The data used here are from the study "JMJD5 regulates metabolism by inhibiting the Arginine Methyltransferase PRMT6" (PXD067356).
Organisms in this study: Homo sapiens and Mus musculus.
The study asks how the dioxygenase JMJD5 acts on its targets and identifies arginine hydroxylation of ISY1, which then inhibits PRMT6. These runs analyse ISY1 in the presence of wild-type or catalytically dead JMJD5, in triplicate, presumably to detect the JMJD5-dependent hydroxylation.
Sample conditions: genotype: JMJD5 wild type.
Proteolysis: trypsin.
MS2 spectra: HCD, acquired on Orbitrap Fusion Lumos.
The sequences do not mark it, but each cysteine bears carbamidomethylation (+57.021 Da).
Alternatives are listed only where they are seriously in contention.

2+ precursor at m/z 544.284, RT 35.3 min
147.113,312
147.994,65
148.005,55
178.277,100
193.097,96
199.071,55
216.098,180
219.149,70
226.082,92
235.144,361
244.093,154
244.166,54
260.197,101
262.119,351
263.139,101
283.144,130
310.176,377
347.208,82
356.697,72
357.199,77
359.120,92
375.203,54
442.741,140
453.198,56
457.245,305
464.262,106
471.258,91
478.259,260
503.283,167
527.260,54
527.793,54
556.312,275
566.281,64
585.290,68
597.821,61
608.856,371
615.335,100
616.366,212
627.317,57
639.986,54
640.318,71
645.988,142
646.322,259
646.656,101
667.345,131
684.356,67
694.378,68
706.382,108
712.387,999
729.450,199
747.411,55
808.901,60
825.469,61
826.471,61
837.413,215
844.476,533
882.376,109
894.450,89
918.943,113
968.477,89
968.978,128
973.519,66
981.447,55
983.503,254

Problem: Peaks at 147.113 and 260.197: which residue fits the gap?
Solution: Spacing 113.084 -> leucine or isoleucine (L/I), residue mass 113.084.

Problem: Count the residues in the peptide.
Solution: Residues: 9.

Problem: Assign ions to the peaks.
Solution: 147.113 (y1); 260.197 (y2); 503.283 (y4); 616.366 (y5); 729.450 (y6); 844.476 (y7); 973.519 (y8); 244.093 (b2); 359.120 (b3); 585.290 (b5); 826.471 (y7-H2O); 478.259 (y8-H2O++); 226.082 (b2-H2O); 216.098 (a2)

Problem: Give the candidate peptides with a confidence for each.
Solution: NEDLLNEIK (almost certain)